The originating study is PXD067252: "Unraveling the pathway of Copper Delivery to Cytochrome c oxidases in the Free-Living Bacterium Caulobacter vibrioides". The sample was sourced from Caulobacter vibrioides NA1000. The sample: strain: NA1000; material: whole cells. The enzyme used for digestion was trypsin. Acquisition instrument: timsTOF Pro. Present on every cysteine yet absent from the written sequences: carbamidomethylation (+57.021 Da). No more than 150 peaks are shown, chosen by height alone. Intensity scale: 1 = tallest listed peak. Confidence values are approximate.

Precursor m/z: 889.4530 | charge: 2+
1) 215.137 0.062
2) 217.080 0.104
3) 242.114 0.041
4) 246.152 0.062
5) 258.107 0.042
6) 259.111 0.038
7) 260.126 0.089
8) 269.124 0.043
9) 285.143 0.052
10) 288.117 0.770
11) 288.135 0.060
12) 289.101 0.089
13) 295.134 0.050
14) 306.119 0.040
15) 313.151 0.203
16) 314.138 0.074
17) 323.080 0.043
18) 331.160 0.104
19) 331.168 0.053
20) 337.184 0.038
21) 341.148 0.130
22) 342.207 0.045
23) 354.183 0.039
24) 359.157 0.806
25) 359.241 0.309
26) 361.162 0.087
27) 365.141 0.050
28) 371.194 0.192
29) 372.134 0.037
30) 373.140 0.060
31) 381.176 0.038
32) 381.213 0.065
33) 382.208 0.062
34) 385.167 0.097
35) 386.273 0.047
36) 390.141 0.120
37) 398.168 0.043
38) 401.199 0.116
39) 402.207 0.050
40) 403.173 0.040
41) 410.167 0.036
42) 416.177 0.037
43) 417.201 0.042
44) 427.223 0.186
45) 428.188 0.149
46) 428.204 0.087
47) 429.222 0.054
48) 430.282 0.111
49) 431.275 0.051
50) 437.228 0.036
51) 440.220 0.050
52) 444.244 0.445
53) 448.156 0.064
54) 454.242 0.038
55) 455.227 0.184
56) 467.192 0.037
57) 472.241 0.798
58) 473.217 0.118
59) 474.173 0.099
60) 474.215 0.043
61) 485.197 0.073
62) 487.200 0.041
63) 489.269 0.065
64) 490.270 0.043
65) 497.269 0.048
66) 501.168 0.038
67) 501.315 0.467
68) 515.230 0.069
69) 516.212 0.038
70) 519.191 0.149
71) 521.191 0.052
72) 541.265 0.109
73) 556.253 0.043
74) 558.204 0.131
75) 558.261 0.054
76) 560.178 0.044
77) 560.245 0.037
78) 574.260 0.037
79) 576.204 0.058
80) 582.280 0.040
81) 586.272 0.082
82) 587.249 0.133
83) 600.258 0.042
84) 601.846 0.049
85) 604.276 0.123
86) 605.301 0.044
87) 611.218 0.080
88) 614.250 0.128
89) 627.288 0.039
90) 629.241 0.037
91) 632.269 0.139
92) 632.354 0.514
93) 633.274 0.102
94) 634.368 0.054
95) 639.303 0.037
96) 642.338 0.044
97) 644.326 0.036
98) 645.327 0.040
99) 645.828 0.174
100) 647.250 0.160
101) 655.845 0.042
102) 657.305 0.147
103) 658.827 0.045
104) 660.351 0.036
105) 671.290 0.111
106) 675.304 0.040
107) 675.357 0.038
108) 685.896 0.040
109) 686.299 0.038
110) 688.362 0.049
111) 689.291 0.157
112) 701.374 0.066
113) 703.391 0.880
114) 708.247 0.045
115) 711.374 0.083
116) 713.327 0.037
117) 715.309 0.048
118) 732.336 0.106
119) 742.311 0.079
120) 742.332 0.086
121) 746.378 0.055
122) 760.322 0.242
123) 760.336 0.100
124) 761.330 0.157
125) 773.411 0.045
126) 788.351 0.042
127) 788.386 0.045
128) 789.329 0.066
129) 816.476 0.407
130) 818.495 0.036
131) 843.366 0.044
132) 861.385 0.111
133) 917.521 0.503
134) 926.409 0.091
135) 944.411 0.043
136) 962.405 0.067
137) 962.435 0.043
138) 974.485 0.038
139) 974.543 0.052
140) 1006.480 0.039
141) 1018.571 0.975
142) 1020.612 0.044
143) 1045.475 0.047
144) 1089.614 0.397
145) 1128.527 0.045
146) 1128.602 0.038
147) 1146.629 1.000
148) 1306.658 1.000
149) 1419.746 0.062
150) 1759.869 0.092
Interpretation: TDAALCGATTLAMAALAR
Estimated confidence: very strong
Alternative assignments: -
Modifications: only the fixed ones | Elemental formula: C73H128N22O25S2 | Explained intensity: 61% | Neutral mass: 1776.891 Da
Marked peaks: 246.152: y2; 359.241: y3; 430.282: y4; 501.315: y5; 632.354: y6; 703.391: y7; 816.476: y8; 917.521: y9; 1018.571: y10; 1089.614: y11; 1146.629: y12; 1306.658: y13; 1419.746: y14; 217.080: b2; 288.117: b3; 359.157: b4; 472.241: b5; 632.269: b6; 689.291: b7; 760.336: b8; 861.385: b9; 962.435: b10; 645.327: y13-NH3²⁺; 701.374: y14-H2O²⁺; 341.148: b4-H2O; 671.290: b7-H2O; 742.311: b8-H2O; 843.366: b9-H2O; 944.411: b10-H2O; 1128.527: b12-H2O; 260.126: a3; 331.160: a4; 444.244: a5; 604.276: a6; 732.336: a8; 215.137: int TL; 258.107: int DAA; 371.194: int DAAL; 633.274: b6 13C